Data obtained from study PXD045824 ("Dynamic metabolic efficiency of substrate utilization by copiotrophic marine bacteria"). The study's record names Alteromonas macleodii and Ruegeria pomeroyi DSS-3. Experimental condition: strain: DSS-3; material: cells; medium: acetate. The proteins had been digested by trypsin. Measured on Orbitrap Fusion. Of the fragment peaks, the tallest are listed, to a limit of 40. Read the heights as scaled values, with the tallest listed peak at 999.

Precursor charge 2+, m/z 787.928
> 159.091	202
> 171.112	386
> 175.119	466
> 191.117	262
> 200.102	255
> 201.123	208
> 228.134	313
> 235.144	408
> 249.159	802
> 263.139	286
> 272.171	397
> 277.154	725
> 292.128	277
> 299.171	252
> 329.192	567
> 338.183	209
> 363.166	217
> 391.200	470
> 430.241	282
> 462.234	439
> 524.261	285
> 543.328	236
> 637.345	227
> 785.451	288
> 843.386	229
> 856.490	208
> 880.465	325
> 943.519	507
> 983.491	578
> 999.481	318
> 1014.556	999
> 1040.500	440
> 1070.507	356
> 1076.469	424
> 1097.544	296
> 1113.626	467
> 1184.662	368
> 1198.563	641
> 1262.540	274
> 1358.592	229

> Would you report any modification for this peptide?
No, none.

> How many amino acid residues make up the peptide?
15 residues.

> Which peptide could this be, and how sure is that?
VYQAVASALELTPGR
Confidence: secure, 99%
Not ruled out: none

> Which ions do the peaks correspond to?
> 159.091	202 ?
> 171.112	386 ?
> 175.119	466 y1
> 191.117	262 ?
> 200.102	255 ?
> 201.123	208 ?
> 228.134	313 ?
> 235.144	408 a2
> 249.159	802 ?
> 263.139	286 b2
> 272.171	397 ?
> 277.154	725 ?
> 292.128	277 ?
> 299.171	252 int QAV
> 329.192	567 y3
> 338.183	209 ?
> 363.166	217 int YQA
> 391.200	470 b3
> 430.241	282 y4
> 462.234	439 b4
> 524.261	285 ?
> 543.328	236 y5
> 637.345	227 ?
> 785.451	288 y7
> 843.386	229 ?
> 856.490	208 y8
> 880.465	325 ?
> 943.519	507 y9
> 983.491	578 ?
> 999.481	318 ?
> 1014.556	999 y10
> 1040.500	440 ?
> 1070.507	356 ?
> 1076.469	424 ?
> 1097.544	296 ?
> 1113.626	467 y11
> 1184.662	368 y12
> 1198.563	641 ?
> 1262.540	274 ?
> 1358.592	229 ?